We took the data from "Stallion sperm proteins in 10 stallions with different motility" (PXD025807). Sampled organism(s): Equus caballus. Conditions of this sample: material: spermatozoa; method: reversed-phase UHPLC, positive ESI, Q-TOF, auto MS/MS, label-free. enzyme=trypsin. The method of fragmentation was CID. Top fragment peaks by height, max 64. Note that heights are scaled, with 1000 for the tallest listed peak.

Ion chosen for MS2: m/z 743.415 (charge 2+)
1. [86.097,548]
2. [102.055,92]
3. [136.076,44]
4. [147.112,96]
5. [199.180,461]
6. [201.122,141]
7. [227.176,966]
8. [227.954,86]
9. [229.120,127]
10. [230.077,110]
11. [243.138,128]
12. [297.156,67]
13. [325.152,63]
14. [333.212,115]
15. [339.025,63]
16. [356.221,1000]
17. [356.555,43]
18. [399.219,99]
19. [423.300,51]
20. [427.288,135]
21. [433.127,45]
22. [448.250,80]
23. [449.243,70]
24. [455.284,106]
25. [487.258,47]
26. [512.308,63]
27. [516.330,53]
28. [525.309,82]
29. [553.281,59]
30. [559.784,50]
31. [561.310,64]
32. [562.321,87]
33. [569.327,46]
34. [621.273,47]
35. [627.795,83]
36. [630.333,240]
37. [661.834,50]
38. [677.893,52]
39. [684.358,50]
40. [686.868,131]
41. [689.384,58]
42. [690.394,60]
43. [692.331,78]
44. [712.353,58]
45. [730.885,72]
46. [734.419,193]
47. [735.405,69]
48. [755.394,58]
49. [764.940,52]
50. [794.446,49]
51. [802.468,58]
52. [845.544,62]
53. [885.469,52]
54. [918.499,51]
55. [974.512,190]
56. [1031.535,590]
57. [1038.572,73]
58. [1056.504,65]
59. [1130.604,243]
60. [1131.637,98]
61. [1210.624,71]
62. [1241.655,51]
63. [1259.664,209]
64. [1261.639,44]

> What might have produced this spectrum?
1. LLEVGGDLQLDSVK | almost certain, 99%

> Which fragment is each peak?
147.112: y1, 333.212: y3, 689.384: y6, 802.468: y7, 974.512: y9, 1031.535: y10, 1130.604: y11, 1259.664: y12, 630.333: y12 2+, 686.868: y13 2+, 227.176: b2, 356.221: b3, 455.284: b4, 512.308: b5, 569.327: b6, 684.358: b7, 1038.572: b10, 1241.655: y12-H2O, 199.180: a2, 427.288: a4, 201.122: internal EV-CO, 229.120: internal EV, 230.077: internal GGD, 86.097: immonium L/I, 102.055: immonium E

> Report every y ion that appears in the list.
y1, y3, y6, y7, y9, y10, y11, y12 and y13.